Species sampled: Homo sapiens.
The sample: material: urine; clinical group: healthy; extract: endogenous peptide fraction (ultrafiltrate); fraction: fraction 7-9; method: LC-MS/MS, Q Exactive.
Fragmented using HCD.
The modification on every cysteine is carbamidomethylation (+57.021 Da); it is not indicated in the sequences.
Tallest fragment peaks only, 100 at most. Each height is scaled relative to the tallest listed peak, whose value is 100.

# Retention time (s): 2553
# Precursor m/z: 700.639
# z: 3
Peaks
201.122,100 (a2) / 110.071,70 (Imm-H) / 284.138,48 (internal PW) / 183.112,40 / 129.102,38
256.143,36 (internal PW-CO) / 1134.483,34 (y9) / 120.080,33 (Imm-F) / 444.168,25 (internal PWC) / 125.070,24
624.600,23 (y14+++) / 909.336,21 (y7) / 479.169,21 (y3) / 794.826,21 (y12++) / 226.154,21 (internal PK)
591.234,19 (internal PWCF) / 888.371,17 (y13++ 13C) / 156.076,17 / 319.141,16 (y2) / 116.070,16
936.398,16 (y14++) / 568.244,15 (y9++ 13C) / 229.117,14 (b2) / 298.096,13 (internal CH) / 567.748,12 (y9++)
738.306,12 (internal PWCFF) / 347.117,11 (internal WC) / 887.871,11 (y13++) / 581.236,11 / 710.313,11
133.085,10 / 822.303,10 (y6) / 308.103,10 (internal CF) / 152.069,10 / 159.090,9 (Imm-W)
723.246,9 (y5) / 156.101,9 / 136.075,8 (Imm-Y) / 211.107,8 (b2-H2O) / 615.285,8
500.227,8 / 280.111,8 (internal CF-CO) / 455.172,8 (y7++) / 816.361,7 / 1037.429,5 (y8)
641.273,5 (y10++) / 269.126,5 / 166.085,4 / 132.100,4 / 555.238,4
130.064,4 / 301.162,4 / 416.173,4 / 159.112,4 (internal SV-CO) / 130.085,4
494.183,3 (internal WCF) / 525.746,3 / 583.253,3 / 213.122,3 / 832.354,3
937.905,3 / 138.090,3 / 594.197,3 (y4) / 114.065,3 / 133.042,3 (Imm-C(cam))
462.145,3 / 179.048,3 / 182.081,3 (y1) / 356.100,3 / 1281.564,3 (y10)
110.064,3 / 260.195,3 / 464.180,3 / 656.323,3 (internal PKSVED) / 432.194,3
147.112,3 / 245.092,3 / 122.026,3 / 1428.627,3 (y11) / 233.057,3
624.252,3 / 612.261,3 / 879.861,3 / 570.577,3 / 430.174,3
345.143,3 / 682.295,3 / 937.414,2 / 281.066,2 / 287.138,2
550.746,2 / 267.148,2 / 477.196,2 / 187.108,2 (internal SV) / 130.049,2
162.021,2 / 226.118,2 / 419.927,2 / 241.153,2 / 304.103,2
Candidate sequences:
1) EVPWCFFPKSVEDCHY, probability 99%
Matched intensity: 68%; Organism: Homo sapiens; Neutral mass: 2098.895 Da; Order not shown by the fragments: E1-V2